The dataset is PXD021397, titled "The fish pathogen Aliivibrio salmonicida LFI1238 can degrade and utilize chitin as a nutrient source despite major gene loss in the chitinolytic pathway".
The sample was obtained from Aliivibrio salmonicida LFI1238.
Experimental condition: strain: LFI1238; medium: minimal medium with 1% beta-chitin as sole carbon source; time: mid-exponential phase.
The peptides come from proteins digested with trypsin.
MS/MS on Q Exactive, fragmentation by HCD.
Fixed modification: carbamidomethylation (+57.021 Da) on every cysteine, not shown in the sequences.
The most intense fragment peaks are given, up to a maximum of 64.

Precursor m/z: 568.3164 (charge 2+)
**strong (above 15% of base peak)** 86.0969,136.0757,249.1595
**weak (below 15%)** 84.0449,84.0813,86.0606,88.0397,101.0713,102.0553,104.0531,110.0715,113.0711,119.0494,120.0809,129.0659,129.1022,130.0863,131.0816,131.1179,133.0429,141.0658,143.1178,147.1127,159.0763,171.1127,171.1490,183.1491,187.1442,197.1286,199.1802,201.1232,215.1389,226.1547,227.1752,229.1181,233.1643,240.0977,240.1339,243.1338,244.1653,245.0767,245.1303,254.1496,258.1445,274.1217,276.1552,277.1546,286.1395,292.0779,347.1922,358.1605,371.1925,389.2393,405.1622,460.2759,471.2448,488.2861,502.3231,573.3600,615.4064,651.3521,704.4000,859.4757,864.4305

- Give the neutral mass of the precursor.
  1134.618 Da. Working: subtract the proton mass 1.00728 from the m/z, then multiply by 2.

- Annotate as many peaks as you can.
  - 86.0969: imm(L/I)
- 136.0757: imm(Y)
- 249.1595: a_2
- 147.1127: y_1
- 358.1605: int IDE
- 129.1022: y_1-H2O
- 215.1389: int EI-CO
- 258.1445: y_2-H2O
- 84.0813: imm(K-NH3)
- 276.1552: y_2
- 201.1232: int ID-CO
- 130.0863: y_1-NH3
- 243.1338: int EI
- 245.0767: int DE
- 859.4757: y_7
- 84.0449: imm(E-H2O)
- 471.2448: int IDEI
- 102.0553: imm(E)
- 389.2393: y_3
- 277.1546: b_2
- 227.1752: int IL
- 502.3231: y_4
- 199.1802: int IL-CO
- 229.1181: int ID
- 615.4064: y_5
- 88.0397: imm(D)

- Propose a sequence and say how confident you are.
  YIDEILIEK
Probability correct: 99%

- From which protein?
  Acetyltransferase (VSAL_I1494, B6EL79), residues 156 to 164.

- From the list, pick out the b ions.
  b2.

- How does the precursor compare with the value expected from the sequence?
  Calculation gives m/z 568.3159, hence an error of +0.9 ppm.

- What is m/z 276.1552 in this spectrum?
  At m/z 276.1552 the ion is y_2, which denotes the last 2 residues (EK), charge 1+.